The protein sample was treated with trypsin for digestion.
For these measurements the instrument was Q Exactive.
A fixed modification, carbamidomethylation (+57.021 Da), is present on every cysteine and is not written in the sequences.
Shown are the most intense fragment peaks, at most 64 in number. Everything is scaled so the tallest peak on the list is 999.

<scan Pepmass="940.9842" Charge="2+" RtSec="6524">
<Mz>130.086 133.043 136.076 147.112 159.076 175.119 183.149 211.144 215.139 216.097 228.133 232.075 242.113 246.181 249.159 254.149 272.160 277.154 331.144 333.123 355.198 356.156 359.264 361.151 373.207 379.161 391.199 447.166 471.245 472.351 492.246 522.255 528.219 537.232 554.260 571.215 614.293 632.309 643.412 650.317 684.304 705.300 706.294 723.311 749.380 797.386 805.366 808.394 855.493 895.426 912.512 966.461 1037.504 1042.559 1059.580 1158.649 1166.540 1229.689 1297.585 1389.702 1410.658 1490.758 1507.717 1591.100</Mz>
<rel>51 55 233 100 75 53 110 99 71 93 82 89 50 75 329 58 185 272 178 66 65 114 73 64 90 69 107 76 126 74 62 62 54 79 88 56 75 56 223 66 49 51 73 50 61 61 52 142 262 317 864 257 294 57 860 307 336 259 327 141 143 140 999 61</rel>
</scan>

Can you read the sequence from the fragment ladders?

At charge 2+, a precursor m/z of 940.9842 gives a neutral mass of 1879.954 Da.

The y-ion series, read from the C-terminus, with a start of 19.018 (water plus a proton):
y1 147.112: +128.094 = K
y2 246.181: +99.069 = V
y3 359.264: +113.083 = L/I
y4 472.351: +113.087 = L/I
y6 643.412: +171.061 = possibly G + N
y8 855.493: +212.081 = possibly D + P
y9 912.512: +57.019 = G
y10 1059.580: +147.068 = F
y11 1158.649: +99.069 = V
y12 1229.689: +71.040 = A
y13 1389.702: +160.013 = C(+57.02)
y14 1490.758: +101.056 = T
From the last y ion to the whole peptide (MH+): 390.20 = an unread stretch

We read the b series from the N-terminus, starting from a proton (1.007):
b2 277.154: +276.147 = possibly L/I + Y
b3 391.199: +114.045 = N
b4 492.246: +101.047 = T
b6 723.311: +231.065 = possibly A + C(+57.02)

That gives <gap 276.147>NTCAVFG<gap 212.081><gap 171.061>LLVK; these steps do not settle the rest. L stands for leucine or isoleucine, which have the same mass.

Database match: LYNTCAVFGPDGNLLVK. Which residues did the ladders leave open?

276.147 = LY (calculated 276.147)
212.081 = PD (calculated 212.080)
171.061 = GN (calculated 171.064)
Total: 1879.950 Da calculated, 1879.954 Da from the precursor.

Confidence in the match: confident, 99%
Fragment ions:
  912.512 y9
  1059.580 y10
  249.159 a2
  1158.649 y11
  277.154 b2
  855.493 y8
  1229.689 y12
  136.076 Y immonium
  643.412 y6
  331.144 int CAV
  1389.702 y13
  1490.758 y14
  391.199 b3
  147.112 y1
  216.097 int NT
  232.075 int CA
  228.133 int NL
  447.166 int NTCA
  246.181 y2
  472.351 y4
  359.264 y3
  706.294 b6-NH3
  379.161 int YNT
  333.123 int TCA
  361.151 int YNT-H2O
  492.246 b4
  1042.559 y10-NH3
  133.043 C(cam) immonium
  705.300 b6-H2O
  130.086 y1-NH3
  723.311 b6